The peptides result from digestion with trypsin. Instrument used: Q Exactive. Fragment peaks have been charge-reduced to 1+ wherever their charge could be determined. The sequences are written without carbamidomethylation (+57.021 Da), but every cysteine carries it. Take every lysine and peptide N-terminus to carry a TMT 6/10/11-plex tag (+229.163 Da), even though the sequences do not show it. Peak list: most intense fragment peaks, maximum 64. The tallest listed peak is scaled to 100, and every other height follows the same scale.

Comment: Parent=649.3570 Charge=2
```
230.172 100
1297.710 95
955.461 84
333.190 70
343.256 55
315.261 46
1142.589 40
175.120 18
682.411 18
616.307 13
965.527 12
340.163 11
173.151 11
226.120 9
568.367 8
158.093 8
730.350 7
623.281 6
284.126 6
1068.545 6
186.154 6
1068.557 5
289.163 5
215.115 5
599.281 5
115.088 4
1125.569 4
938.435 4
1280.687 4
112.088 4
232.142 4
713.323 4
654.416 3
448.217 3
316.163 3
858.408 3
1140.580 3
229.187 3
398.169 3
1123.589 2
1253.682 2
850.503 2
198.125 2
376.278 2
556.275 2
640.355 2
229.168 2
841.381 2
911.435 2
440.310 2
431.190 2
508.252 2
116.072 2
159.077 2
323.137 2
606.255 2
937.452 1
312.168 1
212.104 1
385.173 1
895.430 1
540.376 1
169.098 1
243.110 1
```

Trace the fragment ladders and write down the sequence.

In neutral form, the 2+ precursor at m/z 649.3570 has a mass of 1296.699 Da.

y series | from C-terminus | start H2O + H+ (19.018):
y1 175.120: +156.102 = R
y2 232.142: +57.022 = G
y3 333.190: +101.048 = T
y4 448.217: +115.027 = D
y6 616.307: +168.090 = a gap (could be A + P, in either order)
y7 730.350: +114.043 = N
y8 858.408: +128.058 = Q
y9 955.461: +97.053 = P
From the last y ion to the intact peptide (MH+): 342.25 = L/I with the terminal +229.16

From the N-terminus, the b series, with one proton (1.007) as its origin:
b1 343.256: +342.249 = L/I with the terminal +229.16
b2 440.310: +97.054 = P
b3 568.367: +128.057 = Q
b4 682.411: +114.044 = N
b6 850.503: +168.092 = a gap (could be A + P, in either order)
b7 965.527: +115.024 = D
b9 1123.589: +158.062 = a gap (could be A + S, or G + T, in either order)
Subtract the last b ion from the whole peptide (MH+, less water): 156.11 = R

Sequence with mass gaps: LPQN<168.092>DTGR. L stands for leucine or isoleucine, which have the same mass.

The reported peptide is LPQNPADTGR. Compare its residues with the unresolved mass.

168.092 Da is PA, whose residues add up to 168.090.
Calculated mass 1296.699 Da; observed 1296.699 Da.

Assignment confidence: almost certain, 99%
Interpreted peaks: tag ion = 230.172, precursor = 1297.710, y9 = 955.461, y3 = 333.190, b1 = 343.256, a1 = 315.261, y1 = 175.120, b4 = 682.411, y6 = 616.307, b7 = 965.527, int. PQN = 340.163, int. PQ = 226.120, b3 = 568.367, y1-17 = 158.093, y7 = 730.350, int. PQNPAD = 623.281, int. PAD = 284.126, y2-17 = 215.115, y6-17 = 599.281, y9-17 = 938.435, imm. R-17 = 112.088, y2 = 232.142, y7-17 = 713.323, a4 = 654.416, y4 = 448.217, y3-17 = 316.163, y8 = 858.408, int. NPAD = 398.169, b9 = 1123.589, b6 = 850.503, int. PQ-28 = 198.125, precursor-18^2 = 640.355, y8-17 = 841.381, b2 = 440.310, y4-17 = 431.190, int. PQNPA = 508.252, int. TG = 159.077, y9-18 = 937.452, int. NP = 212.104, int. PADT = 385.173, a3 = 540.376, int. PA = 169.098, int. QN = 243.110